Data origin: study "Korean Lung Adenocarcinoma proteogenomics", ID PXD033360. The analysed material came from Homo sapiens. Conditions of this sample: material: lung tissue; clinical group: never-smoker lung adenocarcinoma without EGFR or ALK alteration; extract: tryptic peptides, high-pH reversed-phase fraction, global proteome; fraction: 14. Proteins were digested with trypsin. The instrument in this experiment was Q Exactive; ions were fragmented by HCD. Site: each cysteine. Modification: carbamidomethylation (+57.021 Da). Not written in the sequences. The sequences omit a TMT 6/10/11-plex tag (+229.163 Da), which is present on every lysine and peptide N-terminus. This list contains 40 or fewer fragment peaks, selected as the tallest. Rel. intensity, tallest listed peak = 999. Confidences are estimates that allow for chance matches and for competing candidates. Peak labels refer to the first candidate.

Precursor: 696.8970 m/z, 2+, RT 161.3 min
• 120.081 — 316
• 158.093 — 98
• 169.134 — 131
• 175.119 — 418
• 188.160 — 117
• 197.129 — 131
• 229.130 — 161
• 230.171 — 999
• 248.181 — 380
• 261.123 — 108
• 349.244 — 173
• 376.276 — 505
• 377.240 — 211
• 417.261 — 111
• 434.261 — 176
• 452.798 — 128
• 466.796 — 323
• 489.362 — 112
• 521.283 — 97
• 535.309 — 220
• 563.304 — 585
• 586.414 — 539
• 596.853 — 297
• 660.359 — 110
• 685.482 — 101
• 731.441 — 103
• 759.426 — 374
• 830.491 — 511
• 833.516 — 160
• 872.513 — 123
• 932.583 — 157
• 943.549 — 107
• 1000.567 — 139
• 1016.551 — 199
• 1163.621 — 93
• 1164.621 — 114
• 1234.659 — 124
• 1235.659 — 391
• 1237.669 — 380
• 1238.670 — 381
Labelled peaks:
ion	m/z
y1	175.119
y5	521.283
y8	830.491
y10	1016.551
b1	377.240
b2	434.261
b3	563.304
b4	660.359
b5	759.426
b6	872.513
b7	943.549
b8	1000.567
y1-NH3	158.093
y2-NH3	229.130
a1	349.244
a3	535.309
int PV-CO	169.134
int PV	197.129
imm(F)	120.081
cleaved tag	230.171
What it could be:
1. FGEPVLAGFAR (99%)
Modified residues: only the fixed ones
Chemical formula: C63[13C]4H102N15[15N]O16
Theoretical neutral mass: 1391.7764 Da
Share of listed intensity explained: 53%
Taxon: Homo sapiens
Observed mass: 1391.779 Da
Order taken from the database: F9-A10